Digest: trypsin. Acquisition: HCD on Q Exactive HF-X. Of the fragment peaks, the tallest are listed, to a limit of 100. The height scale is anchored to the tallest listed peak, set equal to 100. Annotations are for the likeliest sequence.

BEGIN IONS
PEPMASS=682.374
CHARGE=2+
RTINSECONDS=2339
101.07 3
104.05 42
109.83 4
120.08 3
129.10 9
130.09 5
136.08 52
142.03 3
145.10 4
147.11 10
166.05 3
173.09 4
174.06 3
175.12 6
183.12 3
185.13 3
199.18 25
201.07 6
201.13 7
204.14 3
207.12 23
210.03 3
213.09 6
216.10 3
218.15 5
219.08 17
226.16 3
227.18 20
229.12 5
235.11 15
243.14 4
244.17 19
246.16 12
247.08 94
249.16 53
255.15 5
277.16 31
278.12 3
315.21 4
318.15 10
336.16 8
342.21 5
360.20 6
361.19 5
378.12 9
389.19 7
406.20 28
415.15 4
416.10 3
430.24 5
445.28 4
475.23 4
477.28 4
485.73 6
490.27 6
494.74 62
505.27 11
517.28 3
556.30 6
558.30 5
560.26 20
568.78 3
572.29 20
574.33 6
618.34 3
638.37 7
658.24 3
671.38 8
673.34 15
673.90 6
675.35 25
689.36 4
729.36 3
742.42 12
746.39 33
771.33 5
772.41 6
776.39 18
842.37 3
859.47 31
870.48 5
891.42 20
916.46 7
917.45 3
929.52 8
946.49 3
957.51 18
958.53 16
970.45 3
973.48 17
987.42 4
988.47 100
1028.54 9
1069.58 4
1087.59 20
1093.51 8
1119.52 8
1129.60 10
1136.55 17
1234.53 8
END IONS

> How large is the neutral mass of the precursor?
Neutral mass = 2 × (m/z − 1.00728) = 1362.733 Da.

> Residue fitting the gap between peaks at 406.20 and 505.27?
The spacing of 99.07 matches valine (V), whose residue mass is 99.07.

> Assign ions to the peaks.
147.11 (y1 +K), 490.27 (y4 +NQT), 675.35 (y6 +GQ), 746.39 (y7 +A), 859.47 (y8 +I), 430.24 (y8++), 1087.59 (y10 +EV), 277.16 (b2 +YI), 406.20 (b3 +E), 505.27 (b4 +V), 129.10 (y1-H2O), 130.09 (y1-NH3), 729.36 (y7-NH3), 1069.58 (y10-H2O), 671.38 (b6-H2O), 249.16 (a2), 342.21 (internal IEV), 101.07 (Q immonium), 136.08 (Y immonium)

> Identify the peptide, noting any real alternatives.
1) YIEVIAGQNQTK, almost certain, 99%
Likely also present: MDMPDSDENLAK, charge 2, m/z 683.30; its peaks: 218.15 (y2), 247.08 (b2), 378.12 (b3), 445.28 (y4), 574.33 (y5), 776.39 (y7), 891.42 (y8), 988.47 (y9), 1119.52 (y10), 1234.53 (y11)